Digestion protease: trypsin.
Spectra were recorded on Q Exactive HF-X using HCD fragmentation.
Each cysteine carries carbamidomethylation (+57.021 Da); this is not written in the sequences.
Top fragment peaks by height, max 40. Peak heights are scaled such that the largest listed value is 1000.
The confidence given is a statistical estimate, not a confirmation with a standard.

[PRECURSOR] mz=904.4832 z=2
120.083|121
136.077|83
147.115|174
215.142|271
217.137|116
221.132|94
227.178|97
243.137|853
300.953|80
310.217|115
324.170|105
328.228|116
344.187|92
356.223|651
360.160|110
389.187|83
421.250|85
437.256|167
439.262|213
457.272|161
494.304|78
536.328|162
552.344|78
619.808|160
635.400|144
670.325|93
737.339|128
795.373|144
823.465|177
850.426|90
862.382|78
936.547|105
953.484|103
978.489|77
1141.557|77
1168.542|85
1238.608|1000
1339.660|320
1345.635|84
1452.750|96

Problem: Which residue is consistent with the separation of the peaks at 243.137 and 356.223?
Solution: The two peaks differ by 113.086; this matches leucine or isoleucine (L/I), residue mass 113.084.

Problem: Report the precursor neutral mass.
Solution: The calculation (m/z − 1.00728) × 2 returns 1806.952 Da.

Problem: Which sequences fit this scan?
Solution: IELLTPYQINMDMVK
Assignment confidence: very high

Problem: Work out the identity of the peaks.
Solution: y10 1238.608 | b2 243.137 | b3 356.223 | y11 1339.660 | a2 215.142 | y1 147.115 | int. ELLT 457.272 | y10^2 619.808 | y6 737.339 | a3 328.228 | int. LL 227.178 | y12 1452.750 | y7 850.426 | imm. Y 136.077 | int. PYQ 389.187 | b5-H2O 552.344 | y8 978.489 | y9 1141.557
Probable second peptide in the scan: VSHIVVMGIGEPFDNYDNVMSFLK, 3+, precursor 904.47. Ions: b3 324.170 | b4 437.256 | y4 494.304 | b5 536.328 | b6 635.400 | b8 823.465 | b9 936.547 | y8 953.484 | y11 1345.635